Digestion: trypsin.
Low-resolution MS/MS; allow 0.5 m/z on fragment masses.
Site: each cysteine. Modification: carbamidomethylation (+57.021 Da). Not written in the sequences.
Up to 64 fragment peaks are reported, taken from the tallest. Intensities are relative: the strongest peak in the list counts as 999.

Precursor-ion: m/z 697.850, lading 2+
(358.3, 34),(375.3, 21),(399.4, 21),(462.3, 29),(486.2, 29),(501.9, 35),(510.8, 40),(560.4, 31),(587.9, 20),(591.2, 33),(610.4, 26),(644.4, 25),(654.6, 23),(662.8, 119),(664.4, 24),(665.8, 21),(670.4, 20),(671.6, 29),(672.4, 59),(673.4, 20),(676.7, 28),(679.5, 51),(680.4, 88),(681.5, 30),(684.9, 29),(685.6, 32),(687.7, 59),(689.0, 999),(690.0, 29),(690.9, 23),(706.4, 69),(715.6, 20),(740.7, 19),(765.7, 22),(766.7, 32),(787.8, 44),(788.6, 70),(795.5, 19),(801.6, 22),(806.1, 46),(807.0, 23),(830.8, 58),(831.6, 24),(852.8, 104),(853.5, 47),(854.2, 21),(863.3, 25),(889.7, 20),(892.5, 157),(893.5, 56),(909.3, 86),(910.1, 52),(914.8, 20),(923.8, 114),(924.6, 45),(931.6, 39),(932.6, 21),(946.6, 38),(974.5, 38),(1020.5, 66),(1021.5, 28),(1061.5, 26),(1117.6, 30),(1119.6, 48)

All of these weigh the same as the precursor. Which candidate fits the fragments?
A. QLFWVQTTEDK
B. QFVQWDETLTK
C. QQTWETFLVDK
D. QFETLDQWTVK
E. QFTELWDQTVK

B, i.e. QFVQWDETLTK. Compare the matched b and y ions: 0 for A, 10 for B, 2 for C, 3 for D and 3 for E.

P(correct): 99%
Matched peaks: 375.3 b(3) | 462.3 y(4) | 486.2 b(4)-NH3 | 591.2 y(5) | 672.4 b(5)-NH3 | 673.4 b(5)-NH3 isotope | 689.0 p-H2O^2 | 706.4 y(6) | 892.5 y(7) | 893.5 y(7) isotope | 1020.5 y(8) | 1021.5 y(8) isotope